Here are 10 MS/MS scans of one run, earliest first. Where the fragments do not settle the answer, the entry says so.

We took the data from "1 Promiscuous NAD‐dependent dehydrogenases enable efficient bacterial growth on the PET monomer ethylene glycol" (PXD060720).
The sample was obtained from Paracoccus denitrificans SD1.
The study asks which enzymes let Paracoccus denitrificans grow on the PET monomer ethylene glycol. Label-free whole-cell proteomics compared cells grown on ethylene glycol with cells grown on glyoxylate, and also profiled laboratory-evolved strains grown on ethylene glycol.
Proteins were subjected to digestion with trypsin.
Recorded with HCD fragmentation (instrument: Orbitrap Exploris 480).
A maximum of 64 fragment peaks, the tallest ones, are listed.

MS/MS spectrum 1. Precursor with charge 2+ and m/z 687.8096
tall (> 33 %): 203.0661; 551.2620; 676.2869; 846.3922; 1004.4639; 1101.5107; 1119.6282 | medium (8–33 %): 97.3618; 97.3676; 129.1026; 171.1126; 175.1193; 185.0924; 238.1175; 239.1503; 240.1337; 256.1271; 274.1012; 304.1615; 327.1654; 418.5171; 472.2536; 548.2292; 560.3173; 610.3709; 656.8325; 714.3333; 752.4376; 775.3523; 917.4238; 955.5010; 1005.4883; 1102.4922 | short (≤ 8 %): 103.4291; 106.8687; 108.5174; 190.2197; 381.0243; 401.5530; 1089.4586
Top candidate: no peptide assigned
Measured neutral mass: 1373.605 Da

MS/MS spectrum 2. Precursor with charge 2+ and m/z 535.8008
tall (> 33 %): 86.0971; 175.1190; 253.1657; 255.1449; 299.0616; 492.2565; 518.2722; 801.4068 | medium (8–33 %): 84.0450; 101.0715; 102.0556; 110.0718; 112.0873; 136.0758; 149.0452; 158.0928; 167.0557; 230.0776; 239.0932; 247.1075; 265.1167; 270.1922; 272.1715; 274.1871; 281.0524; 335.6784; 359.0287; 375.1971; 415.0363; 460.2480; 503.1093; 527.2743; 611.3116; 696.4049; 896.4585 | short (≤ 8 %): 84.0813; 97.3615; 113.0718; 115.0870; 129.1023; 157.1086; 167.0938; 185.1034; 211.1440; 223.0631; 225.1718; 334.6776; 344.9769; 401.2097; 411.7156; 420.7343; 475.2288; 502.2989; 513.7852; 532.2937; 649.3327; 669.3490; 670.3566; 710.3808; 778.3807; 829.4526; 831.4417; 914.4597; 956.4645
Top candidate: no reliable match
Measured neutral mass: 1069.587 Da

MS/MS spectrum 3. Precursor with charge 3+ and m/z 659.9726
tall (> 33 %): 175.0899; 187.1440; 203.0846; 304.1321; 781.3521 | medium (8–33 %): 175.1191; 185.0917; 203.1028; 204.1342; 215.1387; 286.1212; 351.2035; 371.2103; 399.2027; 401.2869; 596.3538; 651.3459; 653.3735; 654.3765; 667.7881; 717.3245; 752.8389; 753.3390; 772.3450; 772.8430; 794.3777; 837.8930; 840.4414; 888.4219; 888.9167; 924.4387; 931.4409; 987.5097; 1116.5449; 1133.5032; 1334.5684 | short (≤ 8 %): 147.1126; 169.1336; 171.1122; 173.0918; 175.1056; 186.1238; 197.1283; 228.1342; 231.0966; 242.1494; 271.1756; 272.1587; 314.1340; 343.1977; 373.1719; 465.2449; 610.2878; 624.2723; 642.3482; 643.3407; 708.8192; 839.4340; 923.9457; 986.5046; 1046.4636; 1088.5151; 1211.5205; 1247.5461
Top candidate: unknown
Measured neutral mass: 1976.896 Da

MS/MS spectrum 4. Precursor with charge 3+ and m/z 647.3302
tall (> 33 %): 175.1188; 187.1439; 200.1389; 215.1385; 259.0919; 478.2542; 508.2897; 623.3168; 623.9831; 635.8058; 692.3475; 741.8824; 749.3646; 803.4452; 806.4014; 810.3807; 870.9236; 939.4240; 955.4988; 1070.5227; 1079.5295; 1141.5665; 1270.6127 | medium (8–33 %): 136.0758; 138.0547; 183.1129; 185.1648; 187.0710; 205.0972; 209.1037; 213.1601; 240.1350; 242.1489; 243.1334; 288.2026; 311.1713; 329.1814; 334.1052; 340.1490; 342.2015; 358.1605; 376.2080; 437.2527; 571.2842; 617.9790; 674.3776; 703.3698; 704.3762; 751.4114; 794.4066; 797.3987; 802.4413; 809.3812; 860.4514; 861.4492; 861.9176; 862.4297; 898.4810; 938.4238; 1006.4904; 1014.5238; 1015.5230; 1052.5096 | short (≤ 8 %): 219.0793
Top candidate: unassigned
Measured neutral mass: 1938.969 Da

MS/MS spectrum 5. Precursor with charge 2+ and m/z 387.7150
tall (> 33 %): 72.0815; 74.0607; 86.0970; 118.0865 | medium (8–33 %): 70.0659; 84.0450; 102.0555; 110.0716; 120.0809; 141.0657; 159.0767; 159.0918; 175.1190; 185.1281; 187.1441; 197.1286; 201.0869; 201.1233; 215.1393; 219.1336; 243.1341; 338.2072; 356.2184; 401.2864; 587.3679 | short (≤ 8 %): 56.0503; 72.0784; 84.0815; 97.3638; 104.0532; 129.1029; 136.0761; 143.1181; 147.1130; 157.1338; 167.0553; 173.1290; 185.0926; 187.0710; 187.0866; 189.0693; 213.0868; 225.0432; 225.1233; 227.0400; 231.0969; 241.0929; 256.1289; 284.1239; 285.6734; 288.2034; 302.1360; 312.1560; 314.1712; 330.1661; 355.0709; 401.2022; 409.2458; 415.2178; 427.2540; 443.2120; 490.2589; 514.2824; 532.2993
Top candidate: ELLAETV [favoured, 80%]
Measured neutral mass: 773.415 Da
Peak labels: 72.0815 -> immonium V, 74.0607 -> immonium T, 84.0450 -> immonium E-H2O, 86.0970 -> immonium L/I, 102.0555 -> a1, 118.0865 -> y1, 157.1338 -> internal LA-CO, 185.1281 -> internal LA, 201.0869 -> internal AE, 201.1233 -> y2-H2O, 213.0868 -> internal ET-H2O, 215.1393 -> a2, 219.1336 -> y2, 225.1233 -> b2-H2O, 231.0969 -> internal ET, 243.1341 -> b2, 284.1239 -> internal AET-H2O, 302.1360 -> internal AET, 314.1712 -> internal LAE, 330.1661 -> y3-H2O, 338.2072 -> b3-H2O, 356.2184 -> b3, 401.2022 -> y4-H2O, 409.2458 -> b4-H2O, 415.2178 -> internal LAET, 427.2540 -> b4, 514.2824 -> y5-H2O, 532.2993 -> y5

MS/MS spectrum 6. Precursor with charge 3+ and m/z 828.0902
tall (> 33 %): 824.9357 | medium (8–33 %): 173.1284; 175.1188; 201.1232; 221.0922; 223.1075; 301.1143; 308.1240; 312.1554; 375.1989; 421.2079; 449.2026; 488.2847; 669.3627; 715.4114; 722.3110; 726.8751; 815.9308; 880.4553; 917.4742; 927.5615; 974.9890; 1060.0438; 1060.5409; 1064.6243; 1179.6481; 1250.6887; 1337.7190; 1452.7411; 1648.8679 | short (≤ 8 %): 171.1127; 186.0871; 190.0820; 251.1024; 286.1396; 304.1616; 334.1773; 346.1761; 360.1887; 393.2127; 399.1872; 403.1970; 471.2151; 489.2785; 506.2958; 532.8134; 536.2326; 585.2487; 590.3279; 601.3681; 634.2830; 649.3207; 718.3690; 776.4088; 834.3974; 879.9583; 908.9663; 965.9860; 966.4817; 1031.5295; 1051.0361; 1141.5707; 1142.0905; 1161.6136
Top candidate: no reliable match
Measured neutral mass: 2481.249 Da

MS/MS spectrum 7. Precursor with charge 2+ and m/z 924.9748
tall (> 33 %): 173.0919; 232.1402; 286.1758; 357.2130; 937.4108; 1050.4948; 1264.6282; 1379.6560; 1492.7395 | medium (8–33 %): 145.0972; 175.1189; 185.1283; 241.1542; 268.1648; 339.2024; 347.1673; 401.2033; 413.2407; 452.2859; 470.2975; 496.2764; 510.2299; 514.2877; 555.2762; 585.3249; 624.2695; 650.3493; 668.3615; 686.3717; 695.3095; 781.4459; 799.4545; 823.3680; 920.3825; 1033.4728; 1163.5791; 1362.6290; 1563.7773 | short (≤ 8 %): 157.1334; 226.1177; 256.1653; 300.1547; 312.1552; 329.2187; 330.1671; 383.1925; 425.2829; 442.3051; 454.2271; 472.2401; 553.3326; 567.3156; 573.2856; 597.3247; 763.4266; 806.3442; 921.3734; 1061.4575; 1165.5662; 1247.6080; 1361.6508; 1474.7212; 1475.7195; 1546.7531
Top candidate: ALSALEEDGLLSRFDGR [favoured, 75%]
Measured neutral mass: 1847.935 Da
Peak labels: 157.1334 -> a2, 175.1189 -> y1, 185.1283 -> b2, 232.1402 -> y2, 347.1673 -> y3, 567.3156 -> b6-H2O, 585.3249 -> b6, 1247.6080 -> y11-NH3, 1264.6282 -> y11

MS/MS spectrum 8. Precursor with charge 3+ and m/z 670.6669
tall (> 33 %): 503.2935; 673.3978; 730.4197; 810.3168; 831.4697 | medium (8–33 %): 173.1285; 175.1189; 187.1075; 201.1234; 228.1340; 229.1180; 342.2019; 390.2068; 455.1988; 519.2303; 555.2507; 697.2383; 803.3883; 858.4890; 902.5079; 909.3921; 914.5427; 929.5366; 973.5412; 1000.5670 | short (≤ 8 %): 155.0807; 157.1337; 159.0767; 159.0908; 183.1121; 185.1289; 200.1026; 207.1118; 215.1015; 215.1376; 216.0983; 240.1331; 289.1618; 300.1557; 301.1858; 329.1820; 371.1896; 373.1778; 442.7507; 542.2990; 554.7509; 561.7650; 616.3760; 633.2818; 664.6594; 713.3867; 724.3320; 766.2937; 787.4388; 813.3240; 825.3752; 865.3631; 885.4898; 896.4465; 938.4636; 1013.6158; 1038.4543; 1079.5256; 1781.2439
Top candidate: no reliable match
Measured neutral mass: 2008.979 Da

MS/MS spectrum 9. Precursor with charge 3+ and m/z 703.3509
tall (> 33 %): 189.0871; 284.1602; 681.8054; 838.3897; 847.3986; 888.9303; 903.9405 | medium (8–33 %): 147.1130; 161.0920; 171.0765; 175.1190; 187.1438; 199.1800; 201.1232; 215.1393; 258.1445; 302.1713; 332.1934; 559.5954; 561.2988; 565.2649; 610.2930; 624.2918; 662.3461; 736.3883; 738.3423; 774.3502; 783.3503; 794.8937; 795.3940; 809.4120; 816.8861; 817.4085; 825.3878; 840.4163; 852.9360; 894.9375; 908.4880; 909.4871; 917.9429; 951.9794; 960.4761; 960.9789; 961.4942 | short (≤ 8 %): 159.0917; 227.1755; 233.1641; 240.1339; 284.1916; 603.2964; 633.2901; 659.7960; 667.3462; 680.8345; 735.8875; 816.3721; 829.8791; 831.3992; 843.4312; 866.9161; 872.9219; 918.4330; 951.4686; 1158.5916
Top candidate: unknown
Measured neutral mass: 2107.031 Da

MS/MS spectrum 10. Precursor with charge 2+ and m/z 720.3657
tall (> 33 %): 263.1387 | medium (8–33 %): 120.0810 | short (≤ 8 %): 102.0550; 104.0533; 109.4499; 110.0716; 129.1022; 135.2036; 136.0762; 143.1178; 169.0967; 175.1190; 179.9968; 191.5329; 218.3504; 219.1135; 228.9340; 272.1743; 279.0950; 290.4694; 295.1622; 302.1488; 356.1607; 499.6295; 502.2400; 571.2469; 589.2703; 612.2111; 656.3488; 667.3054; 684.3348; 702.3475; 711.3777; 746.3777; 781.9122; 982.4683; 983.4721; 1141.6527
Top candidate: no reliable match
Measured neutral mass: 1438.717 Da